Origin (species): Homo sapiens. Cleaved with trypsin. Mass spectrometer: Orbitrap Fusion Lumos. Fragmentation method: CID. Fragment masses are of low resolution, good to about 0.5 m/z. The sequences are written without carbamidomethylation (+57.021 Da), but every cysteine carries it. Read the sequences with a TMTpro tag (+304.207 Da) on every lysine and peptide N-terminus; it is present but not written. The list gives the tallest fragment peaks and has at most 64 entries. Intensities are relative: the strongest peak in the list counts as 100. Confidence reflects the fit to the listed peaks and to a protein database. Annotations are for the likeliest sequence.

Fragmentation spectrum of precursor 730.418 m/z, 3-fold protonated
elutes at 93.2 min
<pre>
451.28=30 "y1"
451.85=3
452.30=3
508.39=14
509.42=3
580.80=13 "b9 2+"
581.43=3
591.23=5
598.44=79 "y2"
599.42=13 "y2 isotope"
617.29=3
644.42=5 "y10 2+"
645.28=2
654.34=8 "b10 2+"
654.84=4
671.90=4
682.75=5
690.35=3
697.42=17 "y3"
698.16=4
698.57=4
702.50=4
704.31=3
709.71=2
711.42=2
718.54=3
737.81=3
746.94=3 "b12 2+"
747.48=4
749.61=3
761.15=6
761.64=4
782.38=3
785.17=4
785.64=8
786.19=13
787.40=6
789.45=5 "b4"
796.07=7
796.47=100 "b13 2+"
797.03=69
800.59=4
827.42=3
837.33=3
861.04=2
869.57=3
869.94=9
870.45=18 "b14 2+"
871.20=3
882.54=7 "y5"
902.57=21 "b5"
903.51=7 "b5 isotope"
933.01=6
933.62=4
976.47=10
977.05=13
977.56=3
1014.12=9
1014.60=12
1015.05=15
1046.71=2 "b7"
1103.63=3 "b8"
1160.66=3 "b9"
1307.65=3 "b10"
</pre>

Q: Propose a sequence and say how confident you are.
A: EIELIGSGGFGQVFK (confidence 0.99)

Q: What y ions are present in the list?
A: y1, y2, y3, y5 and y10.

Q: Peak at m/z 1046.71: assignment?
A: The m/z 1046.71 peak is b7, meaning the first 7 residues (EIELIGS), charge 1+.

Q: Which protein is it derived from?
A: Interferon-induced, double-stranded RNA-activated protein kinase (EIF2AK2, P19525), residues 269 to 283.